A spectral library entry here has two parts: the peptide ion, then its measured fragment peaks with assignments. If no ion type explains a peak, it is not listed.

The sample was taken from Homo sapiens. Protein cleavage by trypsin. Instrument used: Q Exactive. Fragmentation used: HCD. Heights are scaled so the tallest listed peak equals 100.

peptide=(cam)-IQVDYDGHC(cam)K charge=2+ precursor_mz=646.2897
110.071 3 imm H
129.102 11 y1-H2O
130.086 5 y1-NH3
136.076 2 imm Y
143.118 100 a1
147.113 8 y1
271.176 3 a2
299.171 22 b2
307.143 9 y2
398.243 2 b3
444.201 4 y3
501.224 12 y4
552.235 2 y9-H2O++
552.725 3 y9-NH3++
616.252 4 y5
779.311 10 y6
894.340 14 y7
975.401 2 y8-H2O
976.390 2 y8-NH3
993.407 27 y8
1103.466 2 y9-H2O
1104.443 9 y9-NH3
1121.463 7 y9
Chance of being right: 85%